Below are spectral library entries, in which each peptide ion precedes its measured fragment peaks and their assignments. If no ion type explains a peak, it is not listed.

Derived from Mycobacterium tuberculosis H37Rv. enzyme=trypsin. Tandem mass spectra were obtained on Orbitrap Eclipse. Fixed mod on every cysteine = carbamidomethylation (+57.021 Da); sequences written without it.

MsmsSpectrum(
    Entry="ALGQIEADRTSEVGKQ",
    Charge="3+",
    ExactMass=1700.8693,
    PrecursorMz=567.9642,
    mzs=np.array([130.050, 147.077, 157.134, 185.129, 186.088, 186.124, 242.150, 243.135, 275.172, 299.174, 332.195, 370.211, 431.264, 537.271, 545.783, 601.297, 610.305, 666.848, 721.876, 722.362, 731.376, 750.383, 750.879, 759.388, 1001.503, 1019.526, 1073.533, 1090.562, 1219.609]),
    intensities=np.array([134, 249, 999, 273, 241, 455, 54, 80, 106, 75, 220, 74, 86, 46, 127, 80, 340, 355, 85, 68, 59, 75, 135, 724, 126, 46, 229, 95, 114]),
    assignment=["y1-NH3", "y1", "a2", "b2", "int(GQ)", "int(GK)", "b3", "int(IE)", "y2", "int(LGQ)", "y3", "b4", "y4", "y10-NH3^2", "y10^2", "y11-H2O^2", "y11^2", "y12^2", "y13-H2O^2", "y13-NH3^2", "y7-NH3", "y14-H2O^2", "y14-NH3^2", "y14^2", "y9-H2O", "y9", "y10-NH3", "y10", "y11"]
)
Posterior probability: 0.99